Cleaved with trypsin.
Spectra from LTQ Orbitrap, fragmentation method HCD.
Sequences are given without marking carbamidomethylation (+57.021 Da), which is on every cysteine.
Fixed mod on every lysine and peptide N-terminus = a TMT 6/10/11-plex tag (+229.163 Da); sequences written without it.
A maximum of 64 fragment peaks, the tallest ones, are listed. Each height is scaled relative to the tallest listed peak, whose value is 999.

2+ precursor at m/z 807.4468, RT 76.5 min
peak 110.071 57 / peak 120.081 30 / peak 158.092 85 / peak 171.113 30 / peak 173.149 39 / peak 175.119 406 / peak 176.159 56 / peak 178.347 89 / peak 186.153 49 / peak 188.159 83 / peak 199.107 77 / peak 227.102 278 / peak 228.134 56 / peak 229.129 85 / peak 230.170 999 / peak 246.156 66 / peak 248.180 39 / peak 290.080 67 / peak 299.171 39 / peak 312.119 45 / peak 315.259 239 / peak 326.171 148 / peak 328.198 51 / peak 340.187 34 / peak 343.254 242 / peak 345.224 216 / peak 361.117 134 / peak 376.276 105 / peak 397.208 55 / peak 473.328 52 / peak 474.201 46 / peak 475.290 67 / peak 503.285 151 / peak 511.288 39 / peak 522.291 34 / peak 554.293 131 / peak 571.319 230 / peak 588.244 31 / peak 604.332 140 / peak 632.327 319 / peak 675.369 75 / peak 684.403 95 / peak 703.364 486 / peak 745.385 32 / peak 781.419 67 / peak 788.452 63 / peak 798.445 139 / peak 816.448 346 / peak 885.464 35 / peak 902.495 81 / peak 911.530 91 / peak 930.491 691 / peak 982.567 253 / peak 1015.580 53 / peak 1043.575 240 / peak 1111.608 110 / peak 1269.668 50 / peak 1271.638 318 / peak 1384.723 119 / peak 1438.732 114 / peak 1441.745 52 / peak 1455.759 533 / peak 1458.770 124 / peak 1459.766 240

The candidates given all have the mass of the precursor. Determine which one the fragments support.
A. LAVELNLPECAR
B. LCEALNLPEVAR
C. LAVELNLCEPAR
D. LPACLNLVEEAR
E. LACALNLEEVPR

B - LCEALNLPEVAR.

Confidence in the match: very strong
Matched peaks: tag ion at 230.17, b6 at 930.49, b4 at 703.36, y1 at 175.12, b5 at 816.45, b3 at 632.33, y11 at 1271.64, int(PE) at 227.10, y9 at 982.57, b1 at 343.25, b7 at 1043.58, a1 at 315.26, y5 at 571.32, y3 at 345.22, b2 at 503.29, int(PEV) at 326.17, a3 at 604.33, y7 at 798.45, int(CEA) at 361.12, y5-NH3 at 554.29, y10 at 1111.61, y6 at 684.40, y8 at 911.53, y1-NH3 at 158.09, y2-NH3 at 229.13, a6 at 902.50, int(PE-CO) at 199.11, a4 at 675.37, int(CE) at 290.08, y7-NH3 at 781.42, a2 at 475.29, y2 at 246.16, a5 at 788.45, int(LN) at 228.13, int(PEVA) at 397.21, a7 at 1015.58, y3-NH3 at 328.20, b9 at 1269.67, int(CEAL) at 474.20, int(ALN) at 299.17, int(LPE) at 340.19, int(VA) at 171.11